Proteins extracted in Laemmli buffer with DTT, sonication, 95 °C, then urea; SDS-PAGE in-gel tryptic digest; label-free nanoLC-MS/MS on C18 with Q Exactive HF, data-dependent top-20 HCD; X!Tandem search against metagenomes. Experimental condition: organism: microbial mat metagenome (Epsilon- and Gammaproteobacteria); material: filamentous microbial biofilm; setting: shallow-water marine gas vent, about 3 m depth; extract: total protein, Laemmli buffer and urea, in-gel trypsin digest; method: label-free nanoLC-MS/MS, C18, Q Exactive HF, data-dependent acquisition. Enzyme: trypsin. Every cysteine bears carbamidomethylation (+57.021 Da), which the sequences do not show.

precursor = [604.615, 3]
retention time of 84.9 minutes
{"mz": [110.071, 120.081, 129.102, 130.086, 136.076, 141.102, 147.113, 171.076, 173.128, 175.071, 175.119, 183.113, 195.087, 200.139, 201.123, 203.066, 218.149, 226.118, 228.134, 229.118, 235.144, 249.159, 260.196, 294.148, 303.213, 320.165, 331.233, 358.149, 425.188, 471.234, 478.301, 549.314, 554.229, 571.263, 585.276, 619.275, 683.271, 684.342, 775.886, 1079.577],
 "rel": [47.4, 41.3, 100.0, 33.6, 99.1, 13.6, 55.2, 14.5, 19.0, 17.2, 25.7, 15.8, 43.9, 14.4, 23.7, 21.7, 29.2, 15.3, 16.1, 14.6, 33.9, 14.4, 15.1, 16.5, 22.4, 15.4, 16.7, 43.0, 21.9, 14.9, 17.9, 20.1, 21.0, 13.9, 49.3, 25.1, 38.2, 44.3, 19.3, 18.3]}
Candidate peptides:
1. GHYLNVTAGTVEEM[+15.9949]M[+15.9949]K (0.90)
Modified residues: oxidation on M14 and oxidation on M15
Molecular formula: C76H122N20O27S2
Calculated monoisotopic mass: 1810.8230 Da
Intensity explained: 48%
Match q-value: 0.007
Neutral mass: 1810.823 Da
Residues whose order the peaks leave open: G1-H2, T7-M14
Peak identities: 129.10 = y1-H2O | 136.08 = immonium Y | 147.11 = y1 | 585.28 = b5 | 110.07 = immonium H | 684.34 = b6 | 195.09 = b2 | 358.15 = b3 | 130.09 = y1-NH3 | 294.15 = y2 | 471.23 = b4